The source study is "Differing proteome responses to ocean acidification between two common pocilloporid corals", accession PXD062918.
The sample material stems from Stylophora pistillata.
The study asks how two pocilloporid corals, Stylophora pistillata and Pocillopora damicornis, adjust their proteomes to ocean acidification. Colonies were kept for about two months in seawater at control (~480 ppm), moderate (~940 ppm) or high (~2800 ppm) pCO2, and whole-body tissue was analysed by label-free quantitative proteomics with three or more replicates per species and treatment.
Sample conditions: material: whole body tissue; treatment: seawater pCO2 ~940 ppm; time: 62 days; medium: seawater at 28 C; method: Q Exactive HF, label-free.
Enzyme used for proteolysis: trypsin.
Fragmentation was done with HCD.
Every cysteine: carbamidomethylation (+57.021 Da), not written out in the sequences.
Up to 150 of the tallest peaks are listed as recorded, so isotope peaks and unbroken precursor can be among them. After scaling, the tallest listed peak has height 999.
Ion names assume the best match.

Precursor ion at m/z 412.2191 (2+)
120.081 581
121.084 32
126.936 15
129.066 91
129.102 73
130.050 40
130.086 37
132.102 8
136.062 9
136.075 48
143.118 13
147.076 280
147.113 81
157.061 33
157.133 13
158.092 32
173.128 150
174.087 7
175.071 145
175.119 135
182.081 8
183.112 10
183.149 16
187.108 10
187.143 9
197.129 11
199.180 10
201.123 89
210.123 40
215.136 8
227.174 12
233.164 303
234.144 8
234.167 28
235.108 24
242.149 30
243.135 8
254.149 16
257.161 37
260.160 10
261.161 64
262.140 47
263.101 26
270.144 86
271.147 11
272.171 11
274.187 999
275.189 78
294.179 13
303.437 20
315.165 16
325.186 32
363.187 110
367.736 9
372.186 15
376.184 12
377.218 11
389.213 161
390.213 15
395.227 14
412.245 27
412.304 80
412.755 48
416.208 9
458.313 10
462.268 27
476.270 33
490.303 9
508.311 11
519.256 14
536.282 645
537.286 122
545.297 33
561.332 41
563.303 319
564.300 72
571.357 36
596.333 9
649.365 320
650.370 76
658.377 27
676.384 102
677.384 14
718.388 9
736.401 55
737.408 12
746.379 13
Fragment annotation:
* 120.081 = imm F
* 121.084 = imm F M+1
* 147.076 = a2
* 157.061 = b2-H2O
* 158.092 = y1-NH3
* 173.128 = int(SI-CO)
* 175.071 = b2
* 175.119 = y1
* 183.112 = int(SI-H2O)
* 201.123 = int(SI)
* 233.164 = int(IF-CO)
* 234.167 = int(IF-CO) M+1
* 235.108 = int(FD-CO)
* 257.161 = y2-NH3
* 260.160 = a3
* 261.161 = int(IF)
* 263.101 = int(FD)
* 270.144 = b3-H2O
* 271.147 = b3-H2O M+1
* 274.187 = y2
* 275.189 = y2 M+1
* 325.186 = y5^2
* 372.186 = y3-NH3
* 376.184 = int(IFD)
* 389.213 = y3
* 390.213 = y3 M+1
* 519.256 = y4-NH3
* 536.282 = y4
* 537.286 = y4 M+1
* 649.365 = y5
* 650.370 = y5 M+1
* 718.388 = y6-H2O
* 736.401 = y6
* 737.408 = y6 M+1
Match: SSIFDVR [highly likely]
PTMs: none
Molecular formula: C36H58N10O12
Precursor error: +0.1 ppm
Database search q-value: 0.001
Taxon: Stylophora pistillata
Stretches of unproven order: none